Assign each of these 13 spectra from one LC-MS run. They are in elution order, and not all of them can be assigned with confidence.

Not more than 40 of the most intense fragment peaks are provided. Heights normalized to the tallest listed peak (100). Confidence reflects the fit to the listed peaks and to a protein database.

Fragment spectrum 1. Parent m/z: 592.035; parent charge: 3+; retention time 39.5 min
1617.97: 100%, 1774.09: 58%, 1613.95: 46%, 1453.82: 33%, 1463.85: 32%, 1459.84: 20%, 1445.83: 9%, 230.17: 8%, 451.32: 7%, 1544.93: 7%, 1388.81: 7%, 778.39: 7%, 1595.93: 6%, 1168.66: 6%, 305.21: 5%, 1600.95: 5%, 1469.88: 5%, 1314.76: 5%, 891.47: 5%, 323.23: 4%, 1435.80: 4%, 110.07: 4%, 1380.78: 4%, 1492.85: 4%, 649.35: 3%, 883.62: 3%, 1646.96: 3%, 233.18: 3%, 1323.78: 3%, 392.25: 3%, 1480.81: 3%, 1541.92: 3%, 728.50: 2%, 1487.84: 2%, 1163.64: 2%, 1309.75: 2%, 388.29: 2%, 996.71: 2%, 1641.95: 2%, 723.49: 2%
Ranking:
1. [TMTpro]-SQEEIK[TMTpro]K[TMTpro]	0.90
Fragment matches: 305.21 intact tag | 392.25 b1+ | 451.32 y1+ | 649.35 b3+ | 778.39 b4+ | 883.62 y2+ | 891.47 b5+ | 996.71 y3+ | 1323.78 b6+ | 1774.09 prec+

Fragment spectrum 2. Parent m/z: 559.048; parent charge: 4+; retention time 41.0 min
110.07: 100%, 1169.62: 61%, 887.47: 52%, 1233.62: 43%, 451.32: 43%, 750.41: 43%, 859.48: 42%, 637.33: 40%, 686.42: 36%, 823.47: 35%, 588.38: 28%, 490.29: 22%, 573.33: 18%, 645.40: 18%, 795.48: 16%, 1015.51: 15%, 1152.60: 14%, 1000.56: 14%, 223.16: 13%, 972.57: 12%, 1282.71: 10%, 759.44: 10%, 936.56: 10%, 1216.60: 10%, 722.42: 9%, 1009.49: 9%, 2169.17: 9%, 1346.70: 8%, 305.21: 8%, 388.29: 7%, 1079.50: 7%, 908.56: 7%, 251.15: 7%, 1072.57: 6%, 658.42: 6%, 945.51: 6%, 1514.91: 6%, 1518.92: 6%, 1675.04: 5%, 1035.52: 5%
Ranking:
1. [TMTpro]-GQM[Oxidation]LHIPTM[Oxidation]ENGHK[TMTpro]	0.99
Fragment matches: 110.07 imm H | 223.16 int LH-CO | 251.15 int LH | 305.21 intact tag | 451.32 y1+ | 490.29 b2+ | 573.33 b3-CH4SO+ | 588.38 y2+ | 637.33 b3+ | 645.40 y3+ | 686.42 b4-CH4SO+ | 722.42 a4+ | 750.41 b4+ | 759.44 y4+ | 823.47 b5-CH4SO+ | 859.48 a5+ | 887.47 b5+ | 936.56 b6-CH4SO+ | 972.57 a6+ | 1000.56 b6+ | 1035.52 y6+ | 1072.57 y7-CH4SO+ | 1169.62 y8-CH4SO+ | 1216.60 y8-NH3+ | 1233.62 y8+ | 1282.71 y9-CH4SO+ | 1346.70 y9+

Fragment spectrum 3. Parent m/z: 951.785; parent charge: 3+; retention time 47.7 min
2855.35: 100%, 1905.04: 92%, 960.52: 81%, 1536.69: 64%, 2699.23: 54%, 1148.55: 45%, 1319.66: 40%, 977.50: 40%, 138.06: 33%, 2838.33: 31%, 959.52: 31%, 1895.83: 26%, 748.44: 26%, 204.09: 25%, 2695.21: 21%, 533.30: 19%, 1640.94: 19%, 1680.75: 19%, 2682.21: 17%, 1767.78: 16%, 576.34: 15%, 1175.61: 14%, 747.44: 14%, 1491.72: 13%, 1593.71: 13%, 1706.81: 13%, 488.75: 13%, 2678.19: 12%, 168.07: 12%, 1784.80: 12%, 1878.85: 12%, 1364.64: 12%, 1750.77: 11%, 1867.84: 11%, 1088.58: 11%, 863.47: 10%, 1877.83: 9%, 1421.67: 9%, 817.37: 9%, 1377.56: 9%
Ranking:
1. [TMTpro]-RDGVEDGDSQGDGSSQPDTISIASR	0.90
Fragment matches: 488.75 b6++ | 533.30 y5+ | 576.34 b2+ | 747.44 y7+ | 959.52 y9+ | 1148.55 b8+

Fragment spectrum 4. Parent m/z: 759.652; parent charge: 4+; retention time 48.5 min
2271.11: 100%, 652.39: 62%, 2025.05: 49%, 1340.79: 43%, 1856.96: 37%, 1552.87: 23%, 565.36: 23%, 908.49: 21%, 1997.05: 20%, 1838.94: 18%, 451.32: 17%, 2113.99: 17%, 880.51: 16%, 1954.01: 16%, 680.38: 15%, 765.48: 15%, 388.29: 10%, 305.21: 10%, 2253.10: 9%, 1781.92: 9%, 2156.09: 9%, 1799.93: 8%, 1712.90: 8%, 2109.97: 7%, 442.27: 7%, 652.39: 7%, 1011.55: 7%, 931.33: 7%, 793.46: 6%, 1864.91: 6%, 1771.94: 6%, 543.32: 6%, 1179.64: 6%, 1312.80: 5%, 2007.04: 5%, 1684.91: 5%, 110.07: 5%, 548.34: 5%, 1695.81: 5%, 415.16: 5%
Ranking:
1. [TMTpro]-HTHIDK[TMTpro]PDC[Carbamidomethyl]SGPAMDISNK[TMTpro]	0.99
Fragment matches: 110.07 imm H | 305.21 intact tag | 415.16 int PAMD | 442.27 b1+ | 451.32 y1+ | 543.32 b2+ | 548.34 y2-NH3+ | 565.36 y2+ | 652.39 a3+ | 652.39 y3+ | 680.38 b3+ | 765.48 y4+ | 793.46 b4+ | 880.51 y5+ | 908.49 b5+ | 1011.55 y6+ | 1179.64 y8+ | 1312.80 a6+ | 1340.79 b6+ | 1552.87 b8+ | 1684.91 a9+ | 1695.81 y13+ | 1712.90 b9+ | 1771.94 a10+ | 1781.92 b10-H2O+ | 1799.93 b10+ | 1838.94 b11-H2O+ | 1856.96 b11+ | 1954.01 b12+ | 1997.05 a13+ | 2007.04 b13-H2O+ | 2025.05 b13+ | 2156.09 b14+ | 2253.10 b15-H2O+ | 2271.11 b15+

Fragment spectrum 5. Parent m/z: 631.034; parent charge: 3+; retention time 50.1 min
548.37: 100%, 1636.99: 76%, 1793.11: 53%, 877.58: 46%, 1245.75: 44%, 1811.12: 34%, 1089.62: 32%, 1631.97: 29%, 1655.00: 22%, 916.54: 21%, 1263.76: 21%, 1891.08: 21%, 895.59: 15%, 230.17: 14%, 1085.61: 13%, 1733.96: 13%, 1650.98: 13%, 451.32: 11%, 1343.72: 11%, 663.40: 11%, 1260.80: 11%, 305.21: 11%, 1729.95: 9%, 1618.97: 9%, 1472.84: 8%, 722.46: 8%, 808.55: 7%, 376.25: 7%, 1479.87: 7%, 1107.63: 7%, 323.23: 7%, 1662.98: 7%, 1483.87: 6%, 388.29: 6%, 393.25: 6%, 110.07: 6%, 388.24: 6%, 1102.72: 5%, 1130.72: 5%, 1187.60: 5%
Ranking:
1. [TMTpro]-AK[TMTpro]S[Phospho]PGVDPK[TMTpro]	0.99
Fragment matches: 305.21 intact tag | 376.25 b1+ | 451.32 y1+ | 548.37 y2+ | 663.40 y3+ | 808.55 b2+ | 877.58 b3-H3PO4+ | 916.54 y6+ | 1130.72 b6-H3PO4+ | 1245.75 b7-H3PO4+ | 1343.72 b7+ | 1891.08 prec+

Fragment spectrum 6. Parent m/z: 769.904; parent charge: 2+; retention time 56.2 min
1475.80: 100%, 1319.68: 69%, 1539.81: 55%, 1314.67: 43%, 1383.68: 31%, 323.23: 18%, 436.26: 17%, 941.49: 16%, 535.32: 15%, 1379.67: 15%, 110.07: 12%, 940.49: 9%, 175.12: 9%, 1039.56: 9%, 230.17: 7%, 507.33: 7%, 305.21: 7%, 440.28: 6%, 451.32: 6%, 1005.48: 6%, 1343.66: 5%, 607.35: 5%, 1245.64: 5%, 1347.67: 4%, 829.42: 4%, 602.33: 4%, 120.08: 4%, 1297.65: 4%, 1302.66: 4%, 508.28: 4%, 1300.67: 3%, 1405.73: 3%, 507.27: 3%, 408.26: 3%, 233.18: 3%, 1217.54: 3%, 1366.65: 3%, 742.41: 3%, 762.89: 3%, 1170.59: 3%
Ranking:
1. [TMTpro]-MVPTGM[Oxidation]GAGLER	0.90
Fragment matches: 175.12 y1+ | 305.21 intact tag | 408.26 a1+ | 436.26 b1+ | 507.33 a2+ | 535.32 b2+ | 602.33 y6+ | 940.49 y10-CH4SO+ | 1039.56 y11-CH4SO+

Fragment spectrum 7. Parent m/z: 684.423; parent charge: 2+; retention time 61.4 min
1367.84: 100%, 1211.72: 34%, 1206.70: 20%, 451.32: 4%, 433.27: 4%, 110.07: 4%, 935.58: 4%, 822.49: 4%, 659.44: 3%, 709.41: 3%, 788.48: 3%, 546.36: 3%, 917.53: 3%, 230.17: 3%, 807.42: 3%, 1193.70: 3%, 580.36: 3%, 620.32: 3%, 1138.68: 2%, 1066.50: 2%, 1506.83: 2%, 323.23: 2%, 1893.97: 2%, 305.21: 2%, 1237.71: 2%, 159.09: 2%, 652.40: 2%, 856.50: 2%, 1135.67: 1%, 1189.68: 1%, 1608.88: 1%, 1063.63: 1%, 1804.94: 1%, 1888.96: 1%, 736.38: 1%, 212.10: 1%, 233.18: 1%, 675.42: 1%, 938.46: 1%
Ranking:
1. [TMTpro]-IAGLEEK[TMTpro]	0.90
Fragment matches: 305.21 intact tag | 451.32 y1+ | 546.36 b3+ | 580.36 y2+ | 659.44 b4+ | 675.42 prec-H2O++ | 709.41 y3+ | 788.48 b5+ | 822.49 y4+ | 917.53 b6+ | 1367.84 prec+
Looks chimeric with: [TMTpro]-STNEAMEWM[Oxidation]NSK[TMTpro]/3 at m/z 684.67, with 652.40 y3+ | 736.38 b4+ | 807.42 b5+ | 938.46 b6+

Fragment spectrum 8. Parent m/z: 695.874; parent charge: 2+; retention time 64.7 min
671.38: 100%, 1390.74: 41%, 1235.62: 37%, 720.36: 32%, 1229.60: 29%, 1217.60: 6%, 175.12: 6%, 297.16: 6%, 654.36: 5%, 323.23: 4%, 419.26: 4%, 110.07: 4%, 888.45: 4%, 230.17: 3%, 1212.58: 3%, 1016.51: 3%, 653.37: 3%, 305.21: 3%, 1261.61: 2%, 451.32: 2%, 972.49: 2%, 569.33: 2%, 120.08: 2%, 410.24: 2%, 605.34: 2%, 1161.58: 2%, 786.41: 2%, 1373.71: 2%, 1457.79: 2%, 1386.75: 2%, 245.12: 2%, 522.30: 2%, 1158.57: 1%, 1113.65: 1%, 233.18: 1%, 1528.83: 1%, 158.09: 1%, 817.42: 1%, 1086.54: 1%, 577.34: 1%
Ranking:
1. [TMTpro]-NWDPAQLSR	0.99
Fragment matches: 158.09 y1-NH3+ | 175.12 y1+ | 245.12 y2-NH3+ | 297.16 int PAQ | 305.21 intact tag | 410.24 int PAQL | 419.26 b1+ | 577.34 a2+ | 605.34 b2+ | 653.37 y6-H2O+ | 654.36 y6-NH3+ | 671.38 y6+ | 720.36 b3+ | 786.41 y7+ | 817.42 b4+ | 888.45 b5+ | 972.49 y8+ | 1016.51 b6+ | 1390.74 prec+

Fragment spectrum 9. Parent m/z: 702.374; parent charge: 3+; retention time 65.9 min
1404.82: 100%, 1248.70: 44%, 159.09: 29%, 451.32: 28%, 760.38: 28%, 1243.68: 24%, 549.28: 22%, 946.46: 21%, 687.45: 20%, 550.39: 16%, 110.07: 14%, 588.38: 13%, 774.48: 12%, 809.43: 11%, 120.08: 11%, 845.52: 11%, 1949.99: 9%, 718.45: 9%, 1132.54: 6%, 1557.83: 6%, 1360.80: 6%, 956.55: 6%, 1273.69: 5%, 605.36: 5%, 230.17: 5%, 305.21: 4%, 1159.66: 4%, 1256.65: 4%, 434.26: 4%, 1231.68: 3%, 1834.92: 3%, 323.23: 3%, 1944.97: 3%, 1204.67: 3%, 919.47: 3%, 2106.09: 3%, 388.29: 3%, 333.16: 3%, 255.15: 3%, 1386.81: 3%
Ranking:
1. [TMTpro]-EDPNWWQASHVK[TMTpro]	0.99
Fragment matches: 110.07 imm H | 159.09 imm W | 305.21 intact tag | 434.26 b1+ | 451.32 y1+ | 549.28 b2+ | 550.39 y2+ | 687.45 y3+ | 760.38 b4+ | 774.48 y4+ | 845.52 y5+ | 946.46 b5+ | 956.55 y6-NH3+ | 1132.54 b6+ | 1159.66 y7+

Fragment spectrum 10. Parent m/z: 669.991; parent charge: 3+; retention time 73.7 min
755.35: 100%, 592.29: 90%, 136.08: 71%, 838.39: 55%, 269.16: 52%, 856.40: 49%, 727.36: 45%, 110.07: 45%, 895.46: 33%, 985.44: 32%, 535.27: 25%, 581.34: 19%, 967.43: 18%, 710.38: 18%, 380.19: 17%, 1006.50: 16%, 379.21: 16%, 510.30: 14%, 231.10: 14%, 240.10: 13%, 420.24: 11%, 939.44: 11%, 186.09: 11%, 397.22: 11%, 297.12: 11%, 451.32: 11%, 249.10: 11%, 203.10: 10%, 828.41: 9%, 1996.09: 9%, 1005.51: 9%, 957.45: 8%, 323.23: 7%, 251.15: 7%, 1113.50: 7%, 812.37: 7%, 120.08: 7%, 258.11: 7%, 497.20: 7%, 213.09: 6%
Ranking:
1. [TMTpro]-DDGYTEQGQEALQHL	0.99
Fragment matches: 110.07 imm H | 136.08 imm Y | 186.09 int QG | 203.10 int TE-CO | 213.09 int TE-H2O | 231.10 int TE | 240.10 int EQ-H2O | 251.15 y2-H2O+ | 258.11 int EQ | 269.16 y2+ | 379.21 y3-H2O+ | 380.19 y3-NH3+ | 397.22 y3+ | 420.24 b1+ | 510.30 y4+ | 535.27 b2+ | 581.34 y5+ | 592.29 b3+ | 710.38 y6+ | 727.36 a4+ | 755.35 b4+ | 828.41 a5+ | 838.39 b5-H2O+ | 856.40 b5+ | 895.46 y8+ | 957.45 a6+ | 967.43 b6-H2O+ | 985.44 b6+ | 1005.51 y9-H2O+ | 1006.50 y9-NH3+ | 1113.50 b7+

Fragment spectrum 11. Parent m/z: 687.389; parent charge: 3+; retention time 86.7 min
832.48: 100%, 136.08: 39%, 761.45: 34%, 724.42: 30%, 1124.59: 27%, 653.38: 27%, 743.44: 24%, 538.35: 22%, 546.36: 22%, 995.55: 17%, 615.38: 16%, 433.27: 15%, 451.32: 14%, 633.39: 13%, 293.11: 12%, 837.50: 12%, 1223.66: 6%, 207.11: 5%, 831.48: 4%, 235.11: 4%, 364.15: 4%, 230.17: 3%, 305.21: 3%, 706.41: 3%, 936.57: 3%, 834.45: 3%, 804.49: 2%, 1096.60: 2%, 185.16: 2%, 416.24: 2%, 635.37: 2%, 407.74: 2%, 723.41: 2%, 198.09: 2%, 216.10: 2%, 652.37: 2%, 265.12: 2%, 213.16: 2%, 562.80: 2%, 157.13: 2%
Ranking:
1. [TMTpro]-QISQAYEVLADSK[TMTpro]	0.99
Fragment matches: 136.08 imm Y | 185.16 int VL-CO | 198.09 int SQ-H2O | 207.11 int AY-CO | 213.16 int VL | 216.10 int SQ | 235.11 int AY | 265.12 int YE-CO | 293.11 int YE | 305.21 intact tag | 364.15 int AYE | 433.27 b1+ | 451.32 y1+ | 538.35 y2+ | 546.36 b2+ | 615.38 b3-H2O+ | 633.39 b3+ | 635.37 y3-H2O+ | 653.38 y3+ | 706.41 y4-H2O+ | 724.42 y4+ | 743.44 b4-H2O+ | 761.45 b4+ | 804.49 a5+ | 832.48 b5+ | 837.50 y5+ | 936.57 y6+ | 995.55 b6+ | 1096.60 a7+ | 1124.59 b7+ | 1223.66 b8+

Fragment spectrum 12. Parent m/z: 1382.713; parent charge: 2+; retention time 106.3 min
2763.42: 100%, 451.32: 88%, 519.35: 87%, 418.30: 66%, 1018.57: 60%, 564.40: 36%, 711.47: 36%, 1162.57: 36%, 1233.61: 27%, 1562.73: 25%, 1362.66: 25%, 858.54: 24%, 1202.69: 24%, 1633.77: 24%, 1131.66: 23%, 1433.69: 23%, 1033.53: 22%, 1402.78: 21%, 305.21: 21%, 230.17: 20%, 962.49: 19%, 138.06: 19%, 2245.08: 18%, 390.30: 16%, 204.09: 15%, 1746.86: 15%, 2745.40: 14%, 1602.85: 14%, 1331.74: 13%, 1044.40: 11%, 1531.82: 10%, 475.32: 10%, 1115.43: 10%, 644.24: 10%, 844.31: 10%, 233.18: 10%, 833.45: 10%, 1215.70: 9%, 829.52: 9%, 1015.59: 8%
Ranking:
1. [TMTpro]-LTPGC[Carbamidomethyl]EAEAEAEAIC[Carbamidomethyl]FFIK[TMTpro]	0.99
Fragment matches: 305.21 intact tag | 390.30 a1+ | 418.30 b1+ | 451.32 y1+ | 519.35 b2+ | 564.40 y2+ | 644.24 int PGC[Carbamidomethyl]EAE | 711.47 y3+ | 833.45 b5+ | 858.54 y4+ | 962.49 b6+ | 1018.57 y5+ | 1033.53 b7+ | 1131.66 y6+ | 1162.57 b8+ | 1202.69 y7+ | 1233.61 b9+ | 1331.74 y8+ | 1362.66 b10+ | 1402.78 y9+ | 1433.69 b11+ | 1531.82 y10+ | 1562.73 b12+ | 1602.85 y11+ | 1633.77 b13+ | 1746.86 b14+

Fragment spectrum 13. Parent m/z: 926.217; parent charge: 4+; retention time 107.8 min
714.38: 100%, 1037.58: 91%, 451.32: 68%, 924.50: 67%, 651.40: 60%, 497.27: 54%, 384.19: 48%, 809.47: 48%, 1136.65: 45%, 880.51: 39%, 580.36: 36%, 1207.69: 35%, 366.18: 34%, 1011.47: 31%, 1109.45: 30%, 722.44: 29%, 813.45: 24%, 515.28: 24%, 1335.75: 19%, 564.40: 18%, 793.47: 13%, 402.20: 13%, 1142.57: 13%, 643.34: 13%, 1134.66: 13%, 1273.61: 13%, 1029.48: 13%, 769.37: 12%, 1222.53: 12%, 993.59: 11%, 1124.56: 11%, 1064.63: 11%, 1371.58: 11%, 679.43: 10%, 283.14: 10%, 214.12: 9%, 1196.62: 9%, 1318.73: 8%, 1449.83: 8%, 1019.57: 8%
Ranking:
1. [TMTpro]-SYSS[Phospho]SSGSLMPSLENLDLSQVAAISNDLK[TMTpro]	0.20
2. [TMTpro]-SYS[Phospho]SSSGSLMPSLENLDLSQVAAISNDLK[TMTpro]	0.20
3. [TMTpro]-SYSSS[Phospho]SGSLMPSLENLDLSQVAAISNDLK[TMTpro]	0.15
4. [TMTpro]-S[Phospho]YSSSSGSLMPSLENLDLSQVAAISNDLK[TMTpro]	0.15
Too few site-determining ions to place the modification firmly.
Fragment matches under the best match: 451.32 y1+ | 564.40 y2+ | 679.43 y3+ | 793.47 y4+ | 880.51 y5+ | 993.59 y6+ | 1029.48 b8-H3PO4+ | 1064.63 y7+ | 1109.45 b8-H2O+ | 1142.57 b9-H3PO4+ | 1222.53 b9-H2O+ | 1273.61 b10-H3PO4+ | 1371.58 b10+ | 1449.83 y11+

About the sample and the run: The sample derives from Rattus norvegicus. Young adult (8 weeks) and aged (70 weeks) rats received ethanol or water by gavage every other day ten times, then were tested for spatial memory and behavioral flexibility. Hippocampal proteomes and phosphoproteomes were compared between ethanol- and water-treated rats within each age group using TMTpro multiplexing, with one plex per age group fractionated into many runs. The sample: material: hippocampus; time: young adult (8 weeks old at start); tmt mix: ethanol gavage and water gavage rats; fraction: 2. Digestion enzyme: trypsin. Acquired on Q Exactive HF.